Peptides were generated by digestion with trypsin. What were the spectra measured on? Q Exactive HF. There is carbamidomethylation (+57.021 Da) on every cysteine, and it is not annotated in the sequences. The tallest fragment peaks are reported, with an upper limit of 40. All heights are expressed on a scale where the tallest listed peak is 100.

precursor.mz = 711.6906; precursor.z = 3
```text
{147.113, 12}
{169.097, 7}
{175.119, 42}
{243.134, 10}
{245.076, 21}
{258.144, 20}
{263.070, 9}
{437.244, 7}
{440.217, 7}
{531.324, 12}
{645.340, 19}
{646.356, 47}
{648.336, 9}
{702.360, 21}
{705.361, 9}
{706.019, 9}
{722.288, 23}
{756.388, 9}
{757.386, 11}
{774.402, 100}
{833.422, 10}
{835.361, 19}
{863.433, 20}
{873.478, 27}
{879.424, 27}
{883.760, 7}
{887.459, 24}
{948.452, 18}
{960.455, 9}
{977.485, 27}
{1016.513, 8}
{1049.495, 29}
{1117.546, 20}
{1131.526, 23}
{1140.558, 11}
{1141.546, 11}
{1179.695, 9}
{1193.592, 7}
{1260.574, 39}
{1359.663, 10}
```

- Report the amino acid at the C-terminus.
  Arginine, symbol R.

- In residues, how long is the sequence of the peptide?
  Residues: 18.

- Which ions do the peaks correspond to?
  175.119 = y1 +R, 531.324 = y4 +DLK, 646.356 = y5 +D, 774.402 = y6 +Q, 873.478 = y7 +V, 437.244 = y7^2+, 1117.546 = y9 +DQ(deam), 645.340 = b6, 887.459 = b8 +EL, 1016.513 = b9 +E, 1131.526 = b10 +D, 1260.574 = b11 +Q(deam), 1359.663 = b12 +V, 756.388 = y6-H2O, 757.386 = y6-NH3, 169.097 = b2-NH3, 706.019 = prec-NH3^3+, 243.134 = int. LE, 245.076 = int. ED

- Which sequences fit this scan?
  KGMSQLELEDQ(deam)VQDDLKR (0.98)

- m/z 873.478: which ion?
  Identity of m/z 873.478: y7 - the last 7 residues (VQDDLKR), charge 1+.